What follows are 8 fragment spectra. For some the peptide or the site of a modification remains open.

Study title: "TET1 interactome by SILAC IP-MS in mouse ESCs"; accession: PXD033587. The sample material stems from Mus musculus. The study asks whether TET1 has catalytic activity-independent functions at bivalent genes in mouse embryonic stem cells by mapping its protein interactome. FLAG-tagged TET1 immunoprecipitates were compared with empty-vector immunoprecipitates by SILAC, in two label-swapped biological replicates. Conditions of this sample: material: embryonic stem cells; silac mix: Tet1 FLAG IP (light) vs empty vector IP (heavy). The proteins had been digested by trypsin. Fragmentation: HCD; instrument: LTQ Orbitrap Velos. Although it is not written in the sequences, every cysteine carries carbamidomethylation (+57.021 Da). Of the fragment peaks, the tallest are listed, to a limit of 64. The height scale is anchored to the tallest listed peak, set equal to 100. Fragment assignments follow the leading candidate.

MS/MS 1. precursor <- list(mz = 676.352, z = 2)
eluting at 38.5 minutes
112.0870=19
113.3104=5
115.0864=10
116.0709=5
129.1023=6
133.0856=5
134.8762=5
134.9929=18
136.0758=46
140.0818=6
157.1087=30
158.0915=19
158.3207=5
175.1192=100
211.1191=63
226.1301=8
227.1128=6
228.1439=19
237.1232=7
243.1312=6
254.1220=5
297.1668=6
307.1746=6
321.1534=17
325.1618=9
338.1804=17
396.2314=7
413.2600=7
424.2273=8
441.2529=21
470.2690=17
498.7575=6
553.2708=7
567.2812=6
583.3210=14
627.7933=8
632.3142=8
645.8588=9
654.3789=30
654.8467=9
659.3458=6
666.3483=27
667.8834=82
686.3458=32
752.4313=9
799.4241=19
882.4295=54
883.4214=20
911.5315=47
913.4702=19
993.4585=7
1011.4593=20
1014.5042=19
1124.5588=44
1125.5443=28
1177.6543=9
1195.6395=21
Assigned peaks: none
Best candidate: not identified

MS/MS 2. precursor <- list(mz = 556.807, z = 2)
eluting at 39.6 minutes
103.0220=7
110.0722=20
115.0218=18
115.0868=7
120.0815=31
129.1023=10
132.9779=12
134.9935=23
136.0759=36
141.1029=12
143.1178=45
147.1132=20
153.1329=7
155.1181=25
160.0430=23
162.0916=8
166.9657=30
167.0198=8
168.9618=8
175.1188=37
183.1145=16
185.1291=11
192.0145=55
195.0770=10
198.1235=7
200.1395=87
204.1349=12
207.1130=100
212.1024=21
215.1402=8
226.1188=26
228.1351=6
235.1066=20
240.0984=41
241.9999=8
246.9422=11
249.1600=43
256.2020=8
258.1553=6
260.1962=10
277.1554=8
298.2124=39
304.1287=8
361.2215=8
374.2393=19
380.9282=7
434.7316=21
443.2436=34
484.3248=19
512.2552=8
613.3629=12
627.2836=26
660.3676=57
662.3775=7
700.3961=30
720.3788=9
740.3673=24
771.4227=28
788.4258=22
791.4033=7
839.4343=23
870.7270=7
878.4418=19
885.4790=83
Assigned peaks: 175.1188 y1+; 200.1395 a2+; 228.1351 b2+; 361.2215 y3+; 434.7316 y8-NH3++; 443.2436 y8++; 660.3676 y6+; 788.4258 y7+; 839.4343 b8+; 885.4790 y8+
Best candidate: NIPQGLESVR
Confidence in the match: probable
Modified residues: none
Bonds covered: 6 of 9
From protein: Midasin (Mdn1, A2ANY6)
Residues: 2540-2549

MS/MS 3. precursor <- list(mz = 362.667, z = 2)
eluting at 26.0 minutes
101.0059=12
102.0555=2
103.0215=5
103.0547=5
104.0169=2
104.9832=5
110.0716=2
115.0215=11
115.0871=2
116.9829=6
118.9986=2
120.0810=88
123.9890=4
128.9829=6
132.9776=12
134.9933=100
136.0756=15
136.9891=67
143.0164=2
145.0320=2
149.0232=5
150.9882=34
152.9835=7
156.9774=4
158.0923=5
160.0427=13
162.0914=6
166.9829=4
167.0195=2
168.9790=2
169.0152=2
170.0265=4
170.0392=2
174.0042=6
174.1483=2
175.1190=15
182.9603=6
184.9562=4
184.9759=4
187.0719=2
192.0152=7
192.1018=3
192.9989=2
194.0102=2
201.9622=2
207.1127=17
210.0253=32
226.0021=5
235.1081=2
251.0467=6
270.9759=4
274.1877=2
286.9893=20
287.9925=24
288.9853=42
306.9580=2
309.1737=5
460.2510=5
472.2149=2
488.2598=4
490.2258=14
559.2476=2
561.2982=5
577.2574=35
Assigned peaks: none
Best candidate: none found

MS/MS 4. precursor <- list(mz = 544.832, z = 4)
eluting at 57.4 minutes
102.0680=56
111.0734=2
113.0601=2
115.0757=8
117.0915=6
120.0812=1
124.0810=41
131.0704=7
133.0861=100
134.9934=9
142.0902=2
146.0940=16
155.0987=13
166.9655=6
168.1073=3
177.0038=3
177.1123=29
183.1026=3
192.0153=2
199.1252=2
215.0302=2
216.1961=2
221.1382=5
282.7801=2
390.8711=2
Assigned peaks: none
Best candidate: no reliable match

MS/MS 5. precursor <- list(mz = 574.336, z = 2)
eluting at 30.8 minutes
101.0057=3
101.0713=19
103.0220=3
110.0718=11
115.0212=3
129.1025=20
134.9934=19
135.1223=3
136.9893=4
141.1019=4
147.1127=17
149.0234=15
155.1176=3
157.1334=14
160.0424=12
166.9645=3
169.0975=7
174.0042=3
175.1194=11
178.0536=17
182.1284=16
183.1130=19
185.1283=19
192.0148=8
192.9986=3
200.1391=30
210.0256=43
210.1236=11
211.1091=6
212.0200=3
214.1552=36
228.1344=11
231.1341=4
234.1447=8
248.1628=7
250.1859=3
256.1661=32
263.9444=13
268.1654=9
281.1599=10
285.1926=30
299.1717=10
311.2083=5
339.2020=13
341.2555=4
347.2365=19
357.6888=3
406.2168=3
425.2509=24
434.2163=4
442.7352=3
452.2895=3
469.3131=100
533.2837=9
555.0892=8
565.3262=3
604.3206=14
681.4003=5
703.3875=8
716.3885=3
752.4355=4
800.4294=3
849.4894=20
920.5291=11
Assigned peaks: 101.0713 a1+; 110.0718 imm. H; 129.1025 y1-H2O+; 147.1127 y1+; 200.1391 a2+; 210.1236 b2-H2O+; 211.1091 b2-NH3+; 228.1344 b2+; 268.1654 internal-VAP; 281.1599 b3-H2O+; 299.1717 b3+; 339.2020 internal-VAPA; 357.6888 b8-H2O++; 425.2509 y9++; 434.2163 internal-PAGAH; 442.7352 b10-H2O++; 533.2837 internal-PAGAHV; 565.3262 p-H2O++; 681.4003 y7+; 752.4355 y8+; 849.4894 y9+; 920.5291 y10+
Best candidate: QVAPAGAHVAVK
Confidence in the match: possible

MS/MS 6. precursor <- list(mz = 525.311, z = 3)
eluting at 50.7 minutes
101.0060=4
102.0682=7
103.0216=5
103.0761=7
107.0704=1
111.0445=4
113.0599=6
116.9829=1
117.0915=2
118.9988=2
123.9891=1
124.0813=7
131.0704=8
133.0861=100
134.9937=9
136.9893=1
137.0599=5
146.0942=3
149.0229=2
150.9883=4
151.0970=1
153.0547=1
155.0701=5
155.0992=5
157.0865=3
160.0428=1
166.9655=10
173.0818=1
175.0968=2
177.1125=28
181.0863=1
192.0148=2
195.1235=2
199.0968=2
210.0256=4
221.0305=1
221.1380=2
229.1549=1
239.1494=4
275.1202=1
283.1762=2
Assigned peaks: none
Best candidate: no reliable match

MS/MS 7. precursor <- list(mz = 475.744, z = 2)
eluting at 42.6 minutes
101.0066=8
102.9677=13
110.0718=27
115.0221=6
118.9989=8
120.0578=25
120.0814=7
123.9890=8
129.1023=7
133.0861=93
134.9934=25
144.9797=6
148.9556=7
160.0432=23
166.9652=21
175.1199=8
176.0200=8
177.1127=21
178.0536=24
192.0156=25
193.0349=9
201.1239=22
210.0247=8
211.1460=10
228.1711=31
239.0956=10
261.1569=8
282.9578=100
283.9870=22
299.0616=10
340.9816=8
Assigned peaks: none
Best candidate: unknown

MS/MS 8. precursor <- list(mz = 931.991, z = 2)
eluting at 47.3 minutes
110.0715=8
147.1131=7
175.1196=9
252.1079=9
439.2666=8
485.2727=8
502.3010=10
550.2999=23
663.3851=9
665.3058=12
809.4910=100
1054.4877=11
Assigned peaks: 110.0715 imm. H; 147.1131 y1+; 252.1079 internal-HN; 485.2727 y4-NH3+; 502.3010 y4+; 550.2999 internal-PPINQ; 663.3851 internal-PPINQI; 665.3058 b6+; 809.4910 y7+; 1054.4877 b9+
Best candidate: TPSQHNELFPPINQIK
Confidence in the match: probable
Modified residues: none
Bonds covered: 4 of 15
From protein: Methylcytosine dioxygenase TET1 (Tet1, Q3URK3)
Residues: 1180-1195